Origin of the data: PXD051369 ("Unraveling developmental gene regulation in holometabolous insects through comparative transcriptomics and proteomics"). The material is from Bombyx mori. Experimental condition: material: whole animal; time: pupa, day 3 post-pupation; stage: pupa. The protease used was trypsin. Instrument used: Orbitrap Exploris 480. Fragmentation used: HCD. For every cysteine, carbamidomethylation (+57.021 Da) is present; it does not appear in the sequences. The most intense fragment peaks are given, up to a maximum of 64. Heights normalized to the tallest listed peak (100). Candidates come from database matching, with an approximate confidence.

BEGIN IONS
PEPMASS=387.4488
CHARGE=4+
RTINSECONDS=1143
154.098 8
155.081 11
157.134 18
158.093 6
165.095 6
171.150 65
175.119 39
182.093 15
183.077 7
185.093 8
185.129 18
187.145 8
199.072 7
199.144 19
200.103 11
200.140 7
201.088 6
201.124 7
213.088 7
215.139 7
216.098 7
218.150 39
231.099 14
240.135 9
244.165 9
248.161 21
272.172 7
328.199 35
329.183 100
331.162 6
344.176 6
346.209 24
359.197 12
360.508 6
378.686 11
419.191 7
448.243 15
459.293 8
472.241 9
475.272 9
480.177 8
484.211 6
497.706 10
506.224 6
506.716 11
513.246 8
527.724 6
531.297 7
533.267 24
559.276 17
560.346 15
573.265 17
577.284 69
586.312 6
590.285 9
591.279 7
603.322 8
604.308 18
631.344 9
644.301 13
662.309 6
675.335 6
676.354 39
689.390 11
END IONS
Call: NEDDKQKETIQAK
Certainty: highly likely, 90%
Theoretical neutral mass: 1545.7635 Da
Mass error: +1.7 ppm
Matched intensity: 28%
Bonds covered: 5 of 12
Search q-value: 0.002
Protein match: Heat shock 70 kDa protein cognate 4 (BmHSC70-4, Q8N0P2)
Protein positions: 527-539
Observed mass: 1545.766 Da
Residues whose order the peaks leave open: N1-K7, A12-K13
Peak labels:
165.095  y3-NH3++
200.140  y2-H2O
201.124  y2-NH3
216.098  a2
218.150  y2
328.199  y3-H2O
329.183  y3-NH3
346.209  y3
459.293  y4
472.241  int(ETIQ)
560.346  y5
689.390  y6